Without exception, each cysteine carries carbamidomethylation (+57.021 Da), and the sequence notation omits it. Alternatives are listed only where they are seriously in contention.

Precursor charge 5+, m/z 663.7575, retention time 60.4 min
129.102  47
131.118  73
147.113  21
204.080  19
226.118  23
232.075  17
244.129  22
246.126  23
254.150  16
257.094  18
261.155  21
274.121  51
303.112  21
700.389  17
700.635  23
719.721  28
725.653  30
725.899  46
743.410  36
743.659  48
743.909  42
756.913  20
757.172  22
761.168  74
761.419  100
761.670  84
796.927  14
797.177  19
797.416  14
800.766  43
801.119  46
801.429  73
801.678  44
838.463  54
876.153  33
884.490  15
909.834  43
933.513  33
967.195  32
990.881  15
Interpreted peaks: 147.113 -> y1, 261.155 -> y2, 719.721 -> y19^3+, 800.766 -> y21^3+, 838.463 -> y22^3+, 876.153 -> y23^3+, 909.834 -> y24^3+, 933.513 -> y25^3+, 967.195 -> y26^3+, 990.881 -> y27^3+, 274.121 -> b2, 129.102 -> y1-H2O, 244.129 -> y2-NH3, 246.126 -> a2, 303.112 -> internal CAA
ID: LCAATATILDKPEDRVSVTIRPGMTLLMNK (very likely, 90%)
Precursor error: -1.5 ppm; Bonds covered: 11 of 29; Protein: D-dopachrome decarboxylase (Ddt, O35215); Location: 23-52; Species: Mus musculus; Measured neutral mass: 3313.751 Da; Order not shown by the fragments: L1-C2, D10-K11, P12-M28

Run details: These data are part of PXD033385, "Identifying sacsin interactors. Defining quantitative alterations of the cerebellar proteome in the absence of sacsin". Organisms in this study: Homo sapiens and Mus musculus. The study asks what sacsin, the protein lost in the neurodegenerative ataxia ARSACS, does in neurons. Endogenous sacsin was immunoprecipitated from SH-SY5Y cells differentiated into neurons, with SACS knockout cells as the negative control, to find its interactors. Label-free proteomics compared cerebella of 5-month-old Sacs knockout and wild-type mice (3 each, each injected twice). Sample conditions: strain: C57BL/6; material: cerebellum; genotype: wild type; extract: whole tissue lysate (8 M urea); method: Orbitrap Exploris 480. Digested with trypsin. Fragmentation = HCD.